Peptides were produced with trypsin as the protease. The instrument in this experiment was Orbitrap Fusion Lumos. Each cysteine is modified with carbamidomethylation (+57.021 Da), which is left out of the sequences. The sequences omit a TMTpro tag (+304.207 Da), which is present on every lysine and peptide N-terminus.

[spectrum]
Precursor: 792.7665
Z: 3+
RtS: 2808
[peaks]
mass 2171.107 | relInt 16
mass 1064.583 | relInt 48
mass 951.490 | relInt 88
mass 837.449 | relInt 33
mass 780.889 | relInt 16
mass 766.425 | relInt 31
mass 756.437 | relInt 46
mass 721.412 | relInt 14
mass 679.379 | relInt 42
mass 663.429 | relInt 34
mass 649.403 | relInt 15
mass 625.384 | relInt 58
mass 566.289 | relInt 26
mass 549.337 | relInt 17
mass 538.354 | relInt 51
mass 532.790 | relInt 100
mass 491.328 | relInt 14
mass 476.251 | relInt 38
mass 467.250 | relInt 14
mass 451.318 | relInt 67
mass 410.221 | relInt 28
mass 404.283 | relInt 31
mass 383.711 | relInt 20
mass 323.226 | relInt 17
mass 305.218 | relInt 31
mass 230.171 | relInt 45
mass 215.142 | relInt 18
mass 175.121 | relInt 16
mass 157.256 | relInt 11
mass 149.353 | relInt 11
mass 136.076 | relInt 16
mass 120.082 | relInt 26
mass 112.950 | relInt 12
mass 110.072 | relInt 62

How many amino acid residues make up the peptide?
Peptide length = 17 residues.

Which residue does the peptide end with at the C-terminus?
Lysine, symbol K.

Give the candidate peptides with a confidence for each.
CTLSANLVASGELMSSK [high]

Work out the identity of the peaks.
{"215.142": "int. TL", "305.218": "intact tag", "451.318": "y1+", "538.354": "y2+", "566.289": "b2+", "625.384": "y3+", "679.379": "b3+", "756.437": "y4+", "837.449": "b5+", "951.490": "b6+", "1064.583": "b7+"}

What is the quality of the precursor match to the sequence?
The deviation from the calculated m/z of 792.7635 is +3.8 ppm.

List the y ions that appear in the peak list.
y1, y2, y3 and y4.

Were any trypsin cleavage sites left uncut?
Missed sites: 0.